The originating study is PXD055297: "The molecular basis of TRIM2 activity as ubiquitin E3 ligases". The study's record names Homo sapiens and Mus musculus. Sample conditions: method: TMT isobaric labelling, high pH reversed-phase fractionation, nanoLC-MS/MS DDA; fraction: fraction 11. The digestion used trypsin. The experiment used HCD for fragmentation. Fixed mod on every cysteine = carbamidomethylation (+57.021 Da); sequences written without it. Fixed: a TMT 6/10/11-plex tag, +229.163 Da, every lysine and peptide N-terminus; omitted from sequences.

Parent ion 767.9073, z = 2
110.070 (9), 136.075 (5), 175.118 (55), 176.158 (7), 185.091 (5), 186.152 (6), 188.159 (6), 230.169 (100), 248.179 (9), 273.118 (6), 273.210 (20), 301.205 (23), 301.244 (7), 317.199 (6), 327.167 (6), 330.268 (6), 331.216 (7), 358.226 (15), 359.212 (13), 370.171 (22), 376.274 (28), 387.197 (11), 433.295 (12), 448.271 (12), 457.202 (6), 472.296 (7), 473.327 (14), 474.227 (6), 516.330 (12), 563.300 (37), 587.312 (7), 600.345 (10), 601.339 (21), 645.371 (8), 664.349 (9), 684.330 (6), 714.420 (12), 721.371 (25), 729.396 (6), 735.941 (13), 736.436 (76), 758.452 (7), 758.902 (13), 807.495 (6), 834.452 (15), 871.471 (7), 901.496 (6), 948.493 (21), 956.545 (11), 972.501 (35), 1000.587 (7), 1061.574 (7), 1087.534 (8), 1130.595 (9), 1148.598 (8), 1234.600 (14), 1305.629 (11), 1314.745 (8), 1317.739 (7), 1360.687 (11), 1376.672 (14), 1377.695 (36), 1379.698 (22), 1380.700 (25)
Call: AFDTGLNLSPDR, firm
Chemical formula: C64[13C]4H108N17[15N]O22
Precursor mass error: +0.7 ppm
Share of listed intensity explained: 50%
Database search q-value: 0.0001
Source protein: Eukaryotic elongation factor 2 kinase (Eef2k, O08796)
Organism: Mus musculus
Order taken from the database: P10-D11
Ions assigned: 175.118 y1; 185.091 SP internal; 230.169 cleaved tag; 273.118 y2-NH3; 273.210 a1; 301.205 b1; 370.171 y3-NH3; 387.197 y3; 448.271 b2; 457.202 y4-NH3; 474.227 y4; 563.300 b3; 587.312 y5; 664.349 b4; 684.330 y6-NH3; 721.371 b5; 758.902 parent-H2O^2+; 834.452 b6; 948.493 b7; 972.501 y9; 1061.574 b8; 1087.534 y10; 1130.595 b9-H2O; 1148.598 b9; 1234.600 y11; 1360.687 b11